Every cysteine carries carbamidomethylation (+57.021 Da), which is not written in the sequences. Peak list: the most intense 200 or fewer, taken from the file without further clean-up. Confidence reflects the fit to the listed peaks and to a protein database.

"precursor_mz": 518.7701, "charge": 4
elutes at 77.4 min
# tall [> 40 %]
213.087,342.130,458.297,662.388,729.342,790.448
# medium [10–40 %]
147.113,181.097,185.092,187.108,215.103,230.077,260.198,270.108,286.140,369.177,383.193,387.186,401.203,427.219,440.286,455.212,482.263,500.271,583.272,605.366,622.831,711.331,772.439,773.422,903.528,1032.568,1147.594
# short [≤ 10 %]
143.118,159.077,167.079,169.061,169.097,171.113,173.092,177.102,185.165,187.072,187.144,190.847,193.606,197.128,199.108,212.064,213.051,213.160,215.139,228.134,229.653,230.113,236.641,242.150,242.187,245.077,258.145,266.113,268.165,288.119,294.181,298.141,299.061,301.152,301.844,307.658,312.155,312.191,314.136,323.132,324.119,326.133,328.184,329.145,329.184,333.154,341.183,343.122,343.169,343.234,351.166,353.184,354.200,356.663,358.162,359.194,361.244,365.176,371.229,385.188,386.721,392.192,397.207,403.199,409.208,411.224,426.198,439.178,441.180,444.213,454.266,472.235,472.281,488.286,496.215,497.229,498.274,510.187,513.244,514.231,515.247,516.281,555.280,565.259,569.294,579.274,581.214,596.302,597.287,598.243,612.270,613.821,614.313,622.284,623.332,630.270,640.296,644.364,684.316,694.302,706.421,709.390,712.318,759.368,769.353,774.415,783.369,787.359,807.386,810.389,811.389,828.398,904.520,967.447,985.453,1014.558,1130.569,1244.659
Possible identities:
1. VDATLNDVPDEIQGFPTIK, probability 99%
Modifications: none; Calculated mass: 2071.0474 Da; Precursor error: +1.9 ppm; From protein: Protein disulfide-isomerase (SMACR_00384, A0A8S8ZR77); Taxon: Sordaria macrospora; Precursor neutral mass: 2071.051 Da; Order not fixed by the main ion series: V1-D2
Peak labels:
* 147.113 = y1
* 159.077 = internal-DA-28
* 171.113 = internal-PT-28
* 173.092 = internal-AT
* 181.097 = internal-PT-18
* 185.092 = internal-PD-28
* 187.072 = internal-DA
* 187.108 = a2
* 187.144 = internal-TL-28
* 197.128 = internal-VP
* 199.108 = internal-PT
* 213.087 = internal-PD
* 215.103 = b2
* 215.139 = internal-TL
* 228.134 = internal-LN
* 229.653 = y4^2+
* 230.077 = internal-ND
* 242.150 = internal-IQ
* 242.187 = y2-18
* 245.077 = internal-DE
* 258.145 = a3
* 260.198 = y2
* 270.108 = internal-DAT-18
* 286.140 = b3
* 288.119 = internal-DAT
* 294.181 = y5-18^2+
* 312.155 = internal-DVP
* 312.191 = internal-PTI
* 324.119 = internal-PDE-18
* 329.145 = internal-NDV
* 329.184 = internal-TLN
* 333.154 = internal-QGF
* 342.130 = internal-PDE
* 343.234 = y3-18
* 358.162 = internal-DEI
* 359.194 = a4
* 361.244 = y3
* 369.177 = b4-18
* 386.721 = y7-18^2+
* 387.186 = b4
* 401.203 = internal-DATL
* 403.199 = internal-GFPT
* 426.198 = internal-NDVP
* 440.286 = y4-18
* 455.212 = internal-PDEI
* 458.297 = y4
* 482.263 = b5-18
* 500.271 = b5
* 583.272 = internal-PDEIQ
* 596.302 = b6-18
* 597.287 = b6-17
* 605.366 = y5
* 613.821 = y11-18^2+
* 614.313 = b6
* 622.831 = y11^2+
* 623.332 = y11^2+ M+1
* 640.296 = internal-PDEIQG
* 662.388 = y6
* 711.331 = b7-18
* 712.318 = b7-17
* 729.342 = b7
* 772.439 = y7-18
* 773.422 = y7-17
* 790.448 = y7
* 810.389 = b8-18
* 811.389 = b8-18 M+1
* 828.398 = b8
* 903.528 = y8
* 1014.558 = y9-18
* 1032.568 = y9
* 1130.569 = y10-17
* 1147.594 = y10
* 1244.659 = y11

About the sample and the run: The biological source of the sample is Sordaria macrospora. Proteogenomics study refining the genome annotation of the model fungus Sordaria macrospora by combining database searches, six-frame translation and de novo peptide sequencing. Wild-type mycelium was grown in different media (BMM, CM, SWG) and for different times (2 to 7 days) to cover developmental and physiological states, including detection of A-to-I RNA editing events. Recorded for this sample: strain: R19027 (wild type); genotype: wild type; genome: PRJNA391581; material: mycelium; time: 7 days; medium: BMM liquid medium; method: trypsin digestion, pH 8. The sample was digested using trypsin.